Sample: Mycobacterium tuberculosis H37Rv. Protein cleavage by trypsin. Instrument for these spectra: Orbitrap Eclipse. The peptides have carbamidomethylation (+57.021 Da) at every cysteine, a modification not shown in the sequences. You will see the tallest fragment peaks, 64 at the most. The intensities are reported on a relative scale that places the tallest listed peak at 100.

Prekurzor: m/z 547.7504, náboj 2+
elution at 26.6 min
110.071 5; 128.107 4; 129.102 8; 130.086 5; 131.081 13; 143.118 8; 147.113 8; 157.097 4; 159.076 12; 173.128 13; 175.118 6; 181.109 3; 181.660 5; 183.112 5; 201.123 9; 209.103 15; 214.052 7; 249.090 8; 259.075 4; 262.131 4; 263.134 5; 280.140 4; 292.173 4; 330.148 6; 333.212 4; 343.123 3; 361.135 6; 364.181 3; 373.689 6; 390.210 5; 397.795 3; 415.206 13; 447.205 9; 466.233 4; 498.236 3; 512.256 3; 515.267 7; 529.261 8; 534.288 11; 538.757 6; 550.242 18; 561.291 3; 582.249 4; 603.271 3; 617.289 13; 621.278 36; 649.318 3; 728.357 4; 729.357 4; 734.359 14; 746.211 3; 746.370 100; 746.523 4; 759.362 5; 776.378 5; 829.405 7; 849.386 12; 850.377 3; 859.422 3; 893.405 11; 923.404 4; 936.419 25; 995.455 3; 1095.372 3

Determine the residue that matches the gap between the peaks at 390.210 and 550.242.
Gap of 160.032 observed, consistent with residue mass 160.031 for cysteine (C) with carbamidomethylation.

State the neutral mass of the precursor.
By the relation M = (m/z − 1.00728) × 2, M is 1093.486 Da.

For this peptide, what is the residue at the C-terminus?
Arginine, written R.

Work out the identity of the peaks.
{"175.118": "y1 +R", "390.210": "y3 +QS", "550.242": "y4 +C", "621.278": "y5 +A", "734.359": "y6 +L", "849.386": "y7 +D", "936.419": "y8 +S", "159.076": "b2 +SA", "361.135": "b4 +SD", "603.271": "y5-18", "343.123": "b4-18", "131.081": "a2"}

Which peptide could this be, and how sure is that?
- SASDLACQSR, probability 99%
Likely also present: VTM[Oxidation]PDSNSVK, 2+, precursor 547.26. Ions: y1 147.113, b2 201.123, y3 333.212, y5 534.288, y6 649.318, y7 746.370, y8 893.405